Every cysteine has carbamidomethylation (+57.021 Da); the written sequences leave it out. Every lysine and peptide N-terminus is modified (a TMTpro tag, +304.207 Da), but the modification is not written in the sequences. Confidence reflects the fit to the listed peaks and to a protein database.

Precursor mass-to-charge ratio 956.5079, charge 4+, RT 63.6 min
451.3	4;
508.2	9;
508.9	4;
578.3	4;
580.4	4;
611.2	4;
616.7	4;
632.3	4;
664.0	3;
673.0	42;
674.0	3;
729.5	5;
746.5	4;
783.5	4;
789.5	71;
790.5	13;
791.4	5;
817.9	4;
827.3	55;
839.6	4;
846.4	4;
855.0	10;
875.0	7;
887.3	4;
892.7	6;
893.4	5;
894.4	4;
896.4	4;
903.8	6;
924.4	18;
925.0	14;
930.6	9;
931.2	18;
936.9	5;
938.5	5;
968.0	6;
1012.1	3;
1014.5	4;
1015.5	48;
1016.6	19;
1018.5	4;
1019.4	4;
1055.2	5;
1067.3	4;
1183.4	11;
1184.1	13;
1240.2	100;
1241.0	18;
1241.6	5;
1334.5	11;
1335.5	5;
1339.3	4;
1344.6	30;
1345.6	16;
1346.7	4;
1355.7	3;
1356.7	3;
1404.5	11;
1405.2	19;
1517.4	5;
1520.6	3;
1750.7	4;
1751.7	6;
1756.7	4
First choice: KEEPEPETEAVSSSQEIPTMPQPIEK
How sure: 99%
Molecular formula: C148[13C]21H275N33[15N]6O57S
Calculated mass: 3822.0066 Da
Error: -1.1 ppm
Share of listed intensity explained: 47%
Protein: Zinc finger MYND domain-containing protein 11 (ZMYND11, Q15326)
Residues: 408-433
Organism: Homo sapiens
Residues whose order the peaks leave open: K1-E9, Q15-E16, P18-T19, P21-Q22, P23-I24
Peak identities: 451.3 -> y1; 508.2 -> y6^2+; 580.4 -> y2; 673.0 -> y9^2+; 729.5 -> y10^2+; 839.6 -> b9^2+; 875.0 -> b10^2+; 924.4 -> b11^2+; 968.0 -> b12^2+; 1015.5 -> y6; 1016.6 -> y6 isotope; 1055.2 -> b14^2+; 1183.4 -> b16^2+; 1240.2 -> b17^2+; 1339.3 -> b19^2+; 1344.6 -> y9; 1345.6 -> y9 isotope; 1404.5 -> b20^2+; 1517.4 -> b22^2+

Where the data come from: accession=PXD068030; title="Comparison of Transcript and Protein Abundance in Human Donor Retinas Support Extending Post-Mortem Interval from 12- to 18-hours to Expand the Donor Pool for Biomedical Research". Source organism: Homo sapiens. Conditions of this sample: material: retina (macular punch inferior to fovea); mixed in multiplex: post-mortem interval 12 h and 18 h, 7 donors; fraction: high pH fraction 22% acetonitrile. Protein cleavage by trypsin. Spectra from Orbitrap Eclipse, fragmentation method CID. Fragment masses are of low resolution, good to about 0.5 m/z.